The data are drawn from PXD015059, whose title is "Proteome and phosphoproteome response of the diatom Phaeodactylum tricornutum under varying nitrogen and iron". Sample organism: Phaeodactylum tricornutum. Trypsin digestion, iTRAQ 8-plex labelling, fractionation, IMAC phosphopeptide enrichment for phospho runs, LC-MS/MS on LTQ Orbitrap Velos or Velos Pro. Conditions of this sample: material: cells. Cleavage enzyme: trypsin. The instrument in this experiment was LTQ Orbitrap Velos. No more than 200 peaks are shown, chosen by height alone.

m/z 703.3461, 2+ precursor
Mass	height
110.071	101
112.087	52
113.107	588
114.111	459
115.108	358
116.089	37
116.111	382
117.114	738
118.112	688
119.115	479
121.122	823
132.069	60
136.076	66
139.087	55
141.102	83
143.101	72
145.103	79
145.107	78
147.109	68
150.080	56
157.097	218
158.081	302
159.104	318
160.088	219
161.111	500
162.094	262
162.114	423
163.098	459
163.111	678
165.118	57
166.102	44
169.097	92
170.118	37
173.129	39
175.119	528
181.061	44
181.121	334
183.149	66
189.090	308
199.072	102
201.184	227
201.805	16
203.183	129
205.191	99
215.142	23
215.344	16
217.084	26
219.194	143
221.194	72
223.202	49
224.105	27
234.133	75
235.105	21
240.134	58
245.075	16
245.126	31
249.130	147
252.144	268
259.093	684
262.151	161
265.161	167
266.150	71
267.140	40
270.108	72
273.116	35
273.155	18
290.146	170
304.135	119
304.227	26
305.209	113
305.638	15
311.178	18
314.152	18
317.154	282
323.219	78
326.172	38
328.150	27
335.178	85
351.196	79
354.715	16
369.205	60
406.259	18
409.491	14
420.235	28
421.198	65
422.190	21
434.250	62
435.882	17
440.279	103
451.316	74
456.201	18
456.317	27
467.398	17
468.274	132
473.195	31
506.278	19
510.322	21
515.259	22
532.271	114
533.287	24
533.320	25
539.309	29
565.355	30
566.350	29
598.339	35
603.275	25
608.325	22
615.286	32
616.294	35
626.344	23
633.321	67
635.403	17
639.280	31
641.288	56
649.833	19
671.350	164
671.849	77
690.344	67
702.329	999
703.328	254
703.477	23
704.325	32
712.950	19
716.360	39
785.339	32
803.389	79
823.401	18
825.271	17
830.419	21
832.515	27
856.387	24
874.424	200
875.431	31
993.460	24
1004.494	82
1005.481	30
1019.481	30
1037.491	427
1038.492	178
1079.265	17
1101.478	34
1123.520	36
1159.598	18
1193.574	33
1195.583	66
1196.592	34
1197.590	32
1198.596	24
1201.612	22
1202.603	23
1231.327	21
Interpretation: [iTRAQ8plex]-YASM[Oxidation]TLEDR, fairly confident, 90%
Molecular formula: C52[13C]7H96N15[15N]O21S | Theoretical neutral mass: 1404.6862 Da | Precursor mass error: -6.1 ppm | Intensity explained: 35% | Cleavages seen: 7 of 8 | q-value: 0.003 | Protein: Trigger factor C-terminal domain-containing protein (PTTT1_LOCUS6190, A0A8J9RZG7) | Species: Phaeodactylum tricornutum | Observed mass: 1404.678 Da
Identified fragments: 112.087 immonium R-NH3, 113.107 reporter ion, 114.111 reporter ion, 115.108 reporter ion, 116.111 reporter ion, 117.114 reporter ion, 118.112 reporter ion, 119.115 reporter ion, 121.122 reporter ion, 136.076 immonium Y, 175.119 y1, 273.116 y2-NH3, 290.146 y2, 440.279 a1, 468.274 b1, 532.271 y4, 539.309 b2, 598.339 a3, 608.325 b3-H2O, 616.294 y5-NH3, 626.344 b3, 633.321 y5, 671.350 precursor-CH4SO++, 671.849 precursor-CH4SO++ isotope, 716.360 y6-CH4SO, 803.389 y7-CH4SO, 874.424 b5, 875.431 b5 isotope